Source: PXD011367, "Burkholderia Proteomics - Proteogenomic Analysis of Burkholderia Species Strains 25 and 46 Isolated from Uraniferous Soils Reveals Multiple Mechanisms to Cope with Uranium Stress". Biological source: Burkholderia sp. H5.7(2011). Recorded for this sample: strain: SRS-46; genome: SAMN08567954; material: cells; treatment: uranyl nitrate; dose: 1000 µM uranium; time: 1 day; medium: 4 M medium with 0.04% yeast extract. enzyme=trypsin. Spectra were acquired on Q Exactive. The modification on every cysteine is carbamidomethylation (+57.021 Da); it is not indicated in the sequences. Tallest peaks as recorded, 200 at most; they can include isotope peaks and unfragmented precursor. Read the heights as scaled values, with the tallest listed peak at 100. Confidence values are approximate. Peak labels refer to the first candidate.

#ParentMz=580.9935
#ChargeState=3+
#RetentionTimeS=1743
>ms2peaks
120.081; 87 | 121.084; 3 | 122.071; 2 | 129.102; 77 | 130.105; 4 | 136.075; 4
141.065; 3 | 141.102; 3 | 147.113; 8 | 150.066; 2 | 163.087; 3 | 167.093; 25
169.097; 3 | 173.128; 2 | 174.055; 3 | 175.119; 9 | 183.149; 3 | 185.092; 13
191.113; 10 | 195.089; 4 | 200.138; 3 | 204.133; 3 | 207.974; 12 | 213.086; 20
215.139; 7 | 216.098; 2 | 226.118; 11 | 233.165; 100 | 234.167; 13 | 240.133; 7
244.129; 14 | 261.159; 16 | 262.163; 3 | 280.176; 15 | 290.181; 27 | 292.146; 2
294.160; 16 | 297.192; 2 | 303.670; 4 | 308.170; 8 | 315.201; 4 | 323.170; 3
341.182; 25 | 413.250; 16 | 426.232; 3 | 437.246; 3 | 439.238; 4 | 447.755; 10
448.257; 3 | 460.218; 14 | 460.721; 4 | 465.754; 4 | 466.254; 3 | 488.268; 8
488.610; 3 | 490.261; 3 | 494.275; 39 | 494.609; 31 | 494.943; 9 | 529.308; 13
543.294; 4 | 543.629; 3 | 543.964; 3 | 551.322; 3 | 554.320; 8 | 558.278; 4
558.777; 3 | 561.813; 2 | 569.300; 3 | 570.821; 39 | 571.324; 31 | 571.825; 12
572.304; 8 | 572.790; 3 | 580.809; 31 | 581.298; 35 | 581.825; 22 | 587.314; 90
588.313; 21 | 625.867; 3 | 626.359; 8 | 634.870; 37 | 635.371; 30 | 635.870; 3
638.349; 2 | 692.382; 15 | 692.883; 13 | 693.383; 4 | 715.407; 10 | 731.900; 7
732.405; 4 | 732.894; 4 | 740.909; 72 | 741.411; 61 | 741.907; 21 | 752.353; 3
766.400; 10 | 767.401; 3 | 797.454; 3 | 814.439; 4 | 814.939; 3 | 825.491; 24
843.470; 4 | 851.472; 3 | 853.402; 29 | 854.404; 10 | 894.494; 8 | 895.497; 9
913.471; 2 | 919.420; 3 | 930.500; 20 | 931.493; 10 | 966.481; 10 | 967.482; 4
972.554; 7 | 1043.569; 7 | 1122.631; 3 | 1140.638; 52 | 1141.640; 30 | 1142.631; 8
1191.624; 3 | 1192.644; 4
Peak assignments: no ion series assigned
Candidates: unidentified